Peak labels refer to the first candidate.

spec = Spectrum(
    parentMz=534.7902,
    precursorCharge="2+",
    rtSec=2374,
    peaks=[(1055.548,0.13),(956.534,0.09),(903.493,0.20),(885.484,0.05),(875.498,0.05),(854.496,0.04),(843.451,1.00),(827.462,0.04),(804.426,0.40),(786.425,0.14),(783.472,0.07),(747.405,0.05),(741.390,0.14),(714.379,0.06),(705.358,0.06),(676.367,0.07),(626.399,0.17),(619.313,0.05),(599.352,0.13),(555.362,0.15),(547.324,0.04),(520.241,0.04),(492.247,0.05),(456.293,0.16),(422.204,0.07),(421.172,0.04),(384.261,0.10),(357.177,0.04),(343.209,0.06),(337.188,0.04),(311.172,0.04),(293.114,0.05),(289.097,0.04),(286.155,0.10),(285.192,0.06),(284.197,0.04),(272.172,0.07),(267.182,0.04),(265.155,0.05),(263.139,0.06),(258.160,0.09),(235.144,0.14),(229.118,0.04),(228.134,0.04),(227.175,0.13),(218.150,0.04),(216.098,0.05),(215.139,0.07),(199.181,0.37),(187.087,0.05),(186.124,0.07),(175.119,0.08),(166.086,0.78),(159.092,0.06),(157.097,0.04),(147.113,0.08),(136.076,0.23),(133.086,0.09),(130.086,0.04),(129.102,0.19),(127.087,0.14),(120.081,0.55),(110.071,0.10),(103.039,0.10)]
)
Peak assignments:
120.081  immonium F
136.076  immonium Y
166.086  y1
186.124  b2
228.134  AGV internal
265.155  y2
267.182  b3-H2O
285.192  b3
357.177  EAGV internal
384.261  b4
421.172  YEAG internal
547.324  b5
676.367  b6
747.405  b7
804.426  b8
875.498  a9
885.484  b9-H2O
903.493  b9
Proposed sequence: GKVVYEAGVF
Reliability: confident, 99%
Modified residues: none | Elemental formula: C51H77N11O14 | Theoretical neutral mass: 1067.5651 Da | Intensity explained: 36% | Cleavages seen: 8 of 9 | Protein: Dihydropyrimidinase (DPYS, Q14117) | Organism: Homo sapiens | Neutral mass: 1067.566 Da | Termini: one end was not made by the enzyme

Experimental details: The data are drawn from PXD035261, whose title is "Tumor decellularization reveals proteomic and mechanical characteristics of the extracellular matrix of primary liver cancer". Species of origin: Homo sapiens. The digesting enzyme was trypsin. Recorded with HCD fragmentation (instrument: Orbitrap Fusion Lumos).